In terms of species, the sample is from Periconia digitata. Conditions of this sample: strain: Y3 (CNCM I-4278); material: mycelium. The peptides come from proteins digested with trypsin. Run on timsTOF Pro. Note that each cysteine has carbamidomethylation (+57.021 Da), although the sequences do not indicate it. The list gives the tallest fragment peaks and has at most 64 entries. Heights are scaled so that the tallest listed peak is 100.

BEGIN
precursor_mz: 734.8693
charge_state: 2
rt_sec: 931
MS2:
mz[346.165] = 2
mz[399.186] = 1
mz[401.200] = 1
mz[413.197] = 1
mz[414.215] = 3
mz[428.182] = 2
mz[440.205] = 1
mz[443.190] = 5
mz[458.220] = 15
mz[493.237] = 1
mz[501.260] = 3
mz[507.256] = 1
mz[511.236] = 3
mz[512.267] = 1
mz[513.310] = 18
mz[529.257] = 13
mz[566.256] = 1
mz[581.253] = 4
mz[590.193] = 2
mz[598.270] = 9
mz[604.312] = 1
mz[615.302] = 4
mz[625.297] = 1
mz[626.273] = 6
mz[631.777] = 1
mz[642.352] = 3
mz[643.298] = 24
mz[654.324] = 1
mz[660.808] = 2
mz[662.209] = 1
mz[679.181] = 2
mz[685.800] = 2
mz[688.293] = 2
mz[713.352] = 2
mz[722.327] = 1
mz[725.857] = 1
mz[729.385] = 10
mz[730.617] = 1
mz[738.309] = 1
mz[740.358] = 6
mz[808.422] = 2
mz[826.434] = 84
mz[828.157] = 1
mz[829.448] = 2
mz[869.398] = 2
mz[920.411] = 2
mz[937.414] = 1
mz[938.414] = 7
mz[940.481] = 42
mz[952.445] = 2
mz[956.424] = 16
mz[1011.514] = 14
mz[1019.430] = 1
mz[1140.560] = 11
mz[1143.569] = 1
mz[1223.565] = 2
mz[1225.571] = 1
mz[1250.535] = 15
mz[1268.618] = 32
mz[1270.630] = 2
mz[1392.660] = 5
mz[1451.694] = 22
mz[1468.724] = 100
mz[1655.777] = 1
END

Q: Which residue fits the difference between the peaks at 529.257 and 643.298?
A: A gap of 114.041 fits asparagine (N), residue mass 114.043.

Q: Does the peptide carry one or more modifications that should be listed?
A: The answer is no.

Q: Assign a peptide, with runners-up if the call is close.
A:
1. SIQEANPSEPGIAR, probability 99%

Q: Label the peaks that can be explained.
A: parent at 1468.72, y8 at 826.43, y9 at 940.48, y12 at 1268.62, b6 at 643.30, y5 at 513.31, b9 at 956.42, b4 at 458.22, y10 at 1011.51, b5 at 529.26, y11 at 1140.56, y7 at 729.39, b9-H2O at 938.41, b7 at 740.36, b6-NH3 at 626.27, a6 at 615.30, y6 at 642.35, a5 at 501.26, y8-H2O at 808.42, b12 at 1223.57, b4-H2O at 440.21, b6-H2O at 625.30, parent-H2O++ at 725.86

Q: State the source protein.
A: J domain-containing protein (PDIGIT_LOCUS6225, A0A9W4UBD0), residues 508 to 521.

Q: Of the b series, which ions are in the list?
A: b4, b5, b6, b7, b9 and b12.

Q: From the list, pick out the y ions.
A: y5, y6, y7, y8, y9, y10, y11 and y12.